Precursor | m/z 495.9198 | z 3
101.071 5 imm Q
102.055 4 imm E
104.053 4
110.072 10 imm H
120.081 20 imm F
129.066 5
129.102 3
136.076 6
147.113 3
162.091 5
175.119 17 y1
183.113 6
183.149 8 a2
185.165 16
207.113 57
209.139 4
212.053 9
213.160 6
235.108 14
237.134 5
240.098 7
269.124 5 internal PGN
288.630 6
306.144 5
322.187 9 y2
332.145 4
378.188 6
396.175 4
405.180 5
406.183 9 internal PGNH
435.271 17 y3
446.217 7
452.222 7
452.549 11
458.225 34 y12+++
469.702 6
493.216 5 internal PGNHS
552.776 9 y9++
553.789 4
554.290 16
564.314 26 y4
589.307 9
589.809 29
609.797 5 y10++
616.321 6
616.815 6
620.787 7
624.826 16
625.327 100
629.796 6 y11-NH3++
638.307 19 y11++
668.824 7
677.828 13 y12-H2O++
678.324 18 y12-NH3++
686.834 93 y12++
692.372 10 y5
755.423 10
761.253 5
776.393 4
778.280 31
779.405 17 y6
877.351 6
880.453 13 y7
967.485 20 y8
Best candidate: LPGNHSTSQEIFR (0.99)
Modifications: none
Molecular formula: C64H100N20O21
Protein match: Zinc finger protein 232 (ZNF232, Q9UNY5)
Residues: 67-79
Protein's organism: Homo sapiens
Precursor neutral mass: 1484.738 Da
Residues the ladder does not order: none

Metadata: The biological material was derived from Homo sapiens. Sample conditions: strain: U2OS; material: cells; method: Q Exactive HF. The digest was prepared with trypsin. Note that fragmentation was by HCD.